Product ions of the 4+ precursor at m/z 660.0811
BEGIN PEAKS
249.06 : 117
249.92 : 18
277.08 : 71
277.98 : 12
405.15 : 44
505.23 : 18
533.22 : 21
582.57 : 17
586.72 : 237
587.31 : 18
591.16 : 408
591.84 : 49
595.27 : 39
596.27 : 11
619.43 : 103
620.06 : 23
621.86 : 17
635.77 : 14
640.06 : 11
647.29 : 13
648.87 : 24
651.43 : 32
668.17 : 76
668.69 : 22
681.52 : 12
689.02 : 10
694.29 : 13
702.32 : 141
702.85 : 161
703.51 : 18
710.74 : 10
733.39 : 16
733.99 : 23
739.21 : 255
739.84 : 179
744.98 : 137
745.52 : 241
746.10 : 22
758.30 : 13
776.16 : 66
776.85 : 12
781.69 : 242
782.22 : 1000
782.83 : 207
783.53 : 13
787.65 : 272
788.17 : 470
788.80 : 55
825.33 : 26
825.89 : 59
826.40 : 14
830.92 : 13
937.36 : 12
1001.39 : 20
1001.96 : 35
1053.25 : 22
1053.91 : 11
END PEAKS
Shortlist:
- YLQQCPFEDHVKLVNEVTEFAK, confident
Mods: none
Molecular formula: C120H181N29O36S
Theoretical neutral mass: 2636.2945 Da
Mass error: +0.3 ppm
Explained intensity: 31%
Cleavages seen: 7 of 21
Protein match: Albumin (ALB, P02768)
Residues: 54-75
Protein's organism: Homo sapiens
Residues the ladder does not order: Y1-L2, P6-F7, E8-K12, L13-V17, T18-K22
Interpreted peaks: 595.27: y5, 586.72: y15 3+, 668.17: y17 3+, 1053.25: y18 2+, 702.32: y18 3+, 788.17: y20 3+, 277.08: b2, 405.15: b3, 533.22: b4, 744.98: b12 2+, 739.21: y19-H2O 3+, 249.06: a2, 596.27: y5 13C

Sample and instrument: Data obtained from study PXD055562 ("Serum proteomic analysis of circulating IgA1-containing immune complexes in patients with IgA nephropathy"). The sample originates from Homo sapiens. Protein cleavage by trypsin. Mass spectrometer used: LTQ Orbitrap Velos. Fragments were measured at unit resolution, so match them within 0.5 m/z.